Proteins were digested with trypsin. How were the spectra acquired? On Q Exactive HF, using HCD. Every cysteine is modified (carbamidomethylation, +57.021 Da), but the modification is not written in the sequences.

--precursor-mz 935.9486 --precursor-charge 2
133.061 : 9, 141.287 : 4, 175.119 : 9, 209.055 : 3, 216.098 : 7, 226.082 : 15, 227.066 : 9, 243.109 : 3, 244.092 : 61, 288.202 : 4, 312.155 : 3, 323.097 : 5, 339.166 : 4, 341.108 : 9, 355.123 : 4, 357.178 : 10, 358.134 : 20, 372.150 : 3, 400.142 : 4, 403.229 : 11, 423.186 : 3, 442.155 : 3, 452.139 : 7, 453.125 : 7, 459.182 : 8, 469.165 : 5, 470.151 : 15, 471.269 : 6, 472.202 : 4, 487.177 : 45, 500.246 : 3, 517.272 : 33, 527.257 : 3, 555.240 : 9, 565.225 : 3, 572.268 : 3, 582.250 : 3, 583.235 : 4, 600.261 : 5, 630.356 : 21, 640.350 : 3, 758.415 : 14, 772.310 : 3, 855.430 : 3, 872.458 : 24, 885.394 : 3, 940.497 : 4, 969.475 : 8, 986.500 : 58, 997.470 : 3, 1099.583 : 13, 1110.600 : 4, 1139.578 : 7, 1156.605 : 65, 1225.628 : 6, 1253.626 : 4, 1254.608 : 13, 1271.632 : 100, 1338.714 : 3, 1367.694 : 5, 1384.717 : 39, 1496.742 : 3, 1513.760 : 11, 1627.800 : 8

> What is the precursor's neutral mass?
(m/z − 1.00728) × 2 = 1869.883 Da.

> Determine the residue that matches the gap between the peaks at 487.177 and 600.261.
With a residue mass of 113.084, leucine or isoleucine (L/I) matches the gap of 113.084.

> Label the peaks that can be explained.
- y11, 1271.632
- y10, 1156.605
- b2, 244.092
- y8, 986.500
- b4, 487.177
- y12, 1384.717
- y4, 517.272
- y7, 872.458
- y5, 630.356
- b3, 358.134
- b4-NH3, 470.151
- b2-H2O, 226.082
- y6, 758.415
- y9, 1099.583
- y11-NH3, 1254.608
- y3, 403.229
- y13, 1513.760
- int(NEI), 357.178
- y1, 175.119
- b3-NH3, 341.108
- b2-NH3, 227.066
- a4, 459.182
- y14, 1627.800
- y8-NH3, 969.475
- y10-NH3, 1139.578
- a2, 216.098
- b5, 600.261
- y12-NH3, 1367.694
- b4-H2O, 469.165
- b5-NH3, 583.235
- int(NEID), 472.202
- y11-H2O, 1253.626
- int(NEI-H2O), 339.166
- y2, 288.202
- b7, 772.310
- y4-NH3, 500.246
- y7-NH3, 855.430
- int(QNE), 372.150
- int(QN), 243.109
- b5-H2O, 582.250
- a5, 572.268
- y13-NH3, 1496.742
- b8, 885.394

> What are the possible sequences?
#1 DQNEIDGLNNQINS[Formyl]LR - 90%

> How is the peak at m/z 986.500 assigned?
m/z 986.500 corresponds to y8, i.e. the last 8 residues (NNQINSLR), charge 1+.

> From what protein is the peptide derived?
Putative immunoreactive 43 kDa antigen PG32 (PBR_2501, D8DZE1), residues 217 to 232.